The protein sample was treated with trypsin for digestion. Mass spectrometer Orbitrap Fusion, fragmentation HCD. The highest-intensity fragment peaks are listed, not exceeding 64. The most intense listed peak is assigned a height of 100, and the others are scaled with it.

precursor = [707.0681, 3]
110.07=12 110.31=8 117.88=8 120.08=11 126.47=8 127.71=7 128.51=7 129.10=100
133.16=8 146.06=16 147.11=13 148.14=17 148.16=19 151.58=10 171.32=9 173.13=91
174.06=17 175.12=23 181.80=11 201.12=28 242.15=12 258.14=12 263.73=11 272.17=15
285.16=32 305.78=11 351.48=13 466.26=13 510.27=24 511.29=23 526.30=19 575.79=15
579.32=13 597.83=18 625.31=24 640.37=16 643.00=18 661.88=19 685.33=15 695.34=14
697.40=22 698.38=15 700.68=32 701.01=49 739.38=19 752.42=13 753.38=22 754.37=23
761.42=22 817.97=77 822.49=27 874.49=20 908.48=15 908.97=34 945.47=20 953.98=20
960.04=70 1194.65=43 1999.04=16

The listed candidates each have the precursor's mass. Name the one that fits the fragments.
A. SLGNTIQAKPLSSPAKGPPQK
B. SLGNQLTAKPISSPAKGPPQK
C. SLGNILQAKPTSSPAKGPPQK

C - SLGNILQAKPTSSPAKGPPQK.

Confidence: firm, 99%
Fragment assignments:
129.10  y1-18
173.13  a2
817.97  y16^2
960.04  y19^2
1194.65  y12
285.16  int. LGN
201.12  b2
822.49  y8
761.42  y15^2
697.40  y14^2
874.49  b18^2
526.30  y5
661.88  y13^2
597.83  y12^2
640.37  b13-18^2
752.42  y15-18^2
147.11  y1
258.14  b3